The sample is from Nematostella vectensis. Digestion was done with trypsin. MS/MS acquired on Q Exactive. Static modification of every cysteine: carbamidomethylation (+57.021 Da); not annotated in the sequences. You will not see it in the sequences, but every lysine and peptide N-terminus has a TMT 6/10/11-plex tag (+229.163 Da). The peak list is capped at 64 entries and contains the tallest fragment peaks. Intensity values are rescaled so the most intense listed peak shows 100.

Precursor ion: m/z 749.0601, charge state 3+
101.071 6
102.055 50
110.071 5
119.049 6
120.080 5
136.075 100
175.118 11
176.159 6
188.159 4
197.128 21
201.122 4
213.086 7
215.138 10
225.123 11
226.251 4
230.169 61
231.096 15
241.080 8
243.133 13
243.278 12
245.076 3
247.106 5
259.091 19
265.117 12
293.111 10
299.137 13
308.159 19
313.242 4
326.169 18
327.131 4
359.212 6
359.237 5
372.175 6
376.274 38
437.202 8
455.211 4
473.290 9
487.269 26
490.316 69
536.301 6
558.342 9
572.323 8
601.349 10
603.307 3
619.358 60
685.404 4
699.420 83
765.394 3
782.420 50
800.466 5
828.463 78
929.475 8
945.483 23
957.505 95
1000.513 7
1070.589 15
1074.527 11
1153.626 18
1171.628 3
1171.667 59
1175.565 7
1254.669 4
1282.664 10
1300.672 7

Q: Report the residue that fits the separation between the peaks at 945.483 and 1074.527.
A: Here the gap is 129.044, a match for glutamate (E) with its residue mass of 129.043.

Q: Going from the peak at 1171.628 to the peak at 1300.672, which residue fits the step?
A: Measured gap 129.044 versus residue mass 129.043: a match to glutamate (E).

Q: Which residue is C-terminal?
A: K (lysine).

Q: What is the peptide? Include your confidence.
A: EQVLEELTEYYENK
Confidence in the match: 0.99

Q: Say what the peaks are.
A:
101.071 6 Imm-Q
102.055 50 Imm-E
110.071 5 ?
119.049 6 ?
120.080 5 ?
136.075 100 Imm-Y
175.118 11 ?
176.159 6 ?
188.159 4 ?
197.128 21 LT-H2O internal
201.122 4 ?
213.086 7 TE-H2O internal
215.138 10 LT internal
225.123 11 LE-H2O internal
226.251 4 ?
230.169 61 whole tag
231.096 15 TE internal
241.080 8 EE-H2O internal
243.133 13 LE internal
243.278 12 ?
245.076 3 ?
247.106 5 ?
259.091 19 EE internal
265.117 12 EY-CO internal
293.111 10 EY internal
299.137 13 YY-CO internal
308.159 19 ?
313.242 4 ?
326.169 18 ?
327.131 4 YY internal
359.212 6 b1
359.237 5 ?
372.175 6 LEE internal
376.274 38 y1
437.202 8 ?
455.211 4 ?
473.290 9 y2-NH3
487.269 26 b2
490.316 69 y2
536.301 6 ?
558.342 9 a3
572.323 8 ?
601.349 10 y3-H2O
603.307 3 ?
619.358 60 y3
685.404 4 ?
699.420 83 b4
765.394 3 y4-NH3
782.420 50 y4
800.466 5 a5
828.463 78 b5
929.475 8 ?
945.483 23 y5
957.505 95 b6
1000.513 7 ?
1070.589 15 b7
1074.527 11 y6
1153.626 18 b8-H2O
1171.628 3 b8
1171.667 59 ?
1175.565 7 y7
1254.669 4 ?
1282.664 10 b9-H2O
1300.672 7 b9

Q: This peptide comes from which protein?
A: Cilia- and flagella-associated protein 57 (NEMVEDRAFT_v1g213283, A7SJM7), residues 773 to 786.